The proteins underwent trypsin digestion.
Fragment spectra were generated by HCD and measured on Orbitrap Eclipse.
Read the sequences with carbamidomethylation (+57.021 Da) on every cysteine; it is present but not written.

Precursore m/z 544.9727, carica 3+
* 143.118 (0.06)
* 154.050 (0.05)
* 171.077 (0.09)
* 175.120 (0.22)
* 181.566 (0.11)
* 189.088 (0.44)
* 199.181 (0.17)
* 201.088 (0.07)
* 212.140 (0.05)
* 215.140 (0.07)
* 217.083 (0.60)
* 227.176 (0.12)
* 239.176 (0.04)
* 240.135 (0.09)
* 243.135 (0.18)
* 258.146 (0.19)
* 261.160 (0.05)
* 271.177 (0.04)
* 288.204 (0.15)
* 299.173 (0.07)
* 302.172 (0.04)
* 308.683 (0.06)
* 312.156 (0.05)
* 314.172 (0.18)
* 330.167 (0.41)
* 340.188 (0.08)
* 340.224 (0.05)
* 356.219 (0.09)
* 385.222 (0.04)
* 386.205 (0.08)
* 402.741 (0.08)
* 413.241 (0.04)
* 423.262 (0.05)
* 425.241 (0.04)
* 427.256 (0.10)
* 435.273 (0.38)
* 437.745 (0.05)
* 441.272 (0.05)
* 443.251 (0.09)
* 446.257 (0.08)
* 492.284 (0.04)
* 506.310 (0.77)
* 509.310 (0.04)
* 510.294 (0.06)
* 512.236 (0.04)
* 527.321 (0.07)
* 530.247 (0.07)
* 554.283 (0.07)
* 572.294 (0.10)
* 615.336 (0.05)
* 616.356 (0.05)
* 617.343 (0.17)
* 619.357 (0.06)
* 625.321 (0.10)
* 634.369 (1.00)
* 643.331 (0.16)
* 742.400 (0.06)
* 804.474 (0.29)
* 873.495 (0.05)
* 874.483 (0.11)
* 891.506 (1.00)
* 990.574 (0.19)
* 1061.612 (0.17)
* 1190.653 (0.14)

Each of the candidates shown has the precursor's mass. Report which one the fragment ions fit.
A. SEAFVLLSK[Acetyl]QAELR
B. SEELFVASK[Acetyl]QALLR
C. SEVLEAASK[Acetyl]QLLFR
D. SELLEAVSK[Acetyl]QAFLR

SELLEAVSK[Acetyl]QAFLR (D).

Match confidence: 99%
Assigned peaks:
  634.369 y5
  891.506 y7
  506.310 y4
  217.083 b2
  189.088 a2
  330.167 b3
  435.273 y3
  804.474 y6
  175.120 y1
  990.574 y8
  258.146 int. SK[Acetyl]
  243.135 int. EL
  314.172 int. LEA
  617.343 y5-NH3
  1061.612 y9
  199.181 int. LL-CO
  643.331 b6
  288.204 y2
  1190.653 y10
  227.176 int. LL
  874.483 y7-NH3
  427.256 int. LLEA
  625.321 b6-H2O
  572.294 b5
  356.219 int. ELL
  240.135 int. SK[Acetyl]-H2O
  443.251 b4
  402.741 y6++
  386.205 int. SK[Acetyl]Q
  446.257 y7++
  201.088 int. EA
  215.140 int. EL-CO
  299.173 int. K[Acetyl]Q
  554.283 b5-H2O
  742.400 b7
  143.118 imm(K(ac))
  873.495 y7-H2O
  261.160 int. FL
  312.156 b3-H2O
  615.336 a6
  437.745 y7-NH3++
  413.241 int. LEAV
  425.241 b4-H2O
  302.172 a3
  271.177 y2-NH3